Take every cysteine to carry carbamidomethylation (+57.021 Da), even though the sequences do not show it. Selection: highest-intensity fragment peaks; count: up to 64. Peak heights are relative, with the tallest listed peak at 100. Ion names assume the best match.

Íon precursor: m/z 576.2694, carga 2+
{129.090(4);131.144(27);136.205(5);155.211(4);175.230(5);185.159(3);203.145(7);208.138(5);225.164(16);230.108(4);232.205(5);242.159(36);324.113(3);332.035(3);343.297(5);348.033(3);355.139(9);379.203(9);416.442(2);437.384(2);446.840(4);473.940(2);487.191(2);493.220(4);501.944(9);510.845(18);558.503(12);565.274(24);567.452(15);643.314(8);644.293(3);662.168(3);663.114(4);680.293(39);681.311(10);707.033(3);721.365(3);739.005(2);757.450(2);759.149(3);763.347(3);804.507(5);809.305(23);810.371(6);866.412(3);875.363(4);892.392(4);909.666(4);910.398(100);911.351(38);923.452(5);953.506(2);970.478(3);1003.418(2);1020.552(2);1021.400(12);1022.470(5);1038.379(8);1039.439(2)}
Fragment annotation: 379.203 = y3+ +FGR; 565.274 = y5+ +GE; 680.293 = y6+ +N(+0.98); 910.398 = y8+ +TE; 242.159 = b2+ +LQ; 644.293 = b6+; 892.392 = y8-H2O+; 1021.400 = y9-NH3+
Best match: LQTEN(+0.98)GEFGR
Confidence: 0.99
Modifications: deamidation on N5; Molecular formula: C48H74N14O19; Calculated monoisotopic mass: 1150.5255 Da; Precursor error: -1.1 ppm; Backbone bonds with an ion: 5 of 9; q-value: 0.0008; Observed mass: 1150.524 Da; Order not shown by the fragments: L1-Q2, T3-E4, F8-R10

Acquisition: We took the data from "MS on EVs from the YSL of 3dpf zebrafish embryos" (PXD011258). The sample is from Danio rerio. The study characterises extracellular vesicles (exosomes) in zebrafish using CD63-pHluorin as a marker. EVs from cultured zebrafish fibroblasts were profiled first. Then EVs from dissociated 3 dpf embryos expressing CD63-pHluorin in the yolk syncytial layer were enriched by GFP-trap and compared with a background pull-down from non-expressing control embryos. The sample: material: extracellular vesicles. Proteins were cut into peptides with trypsin. Fragmentation was carried out by HCD, with LTQ Orbitrap as the instrument.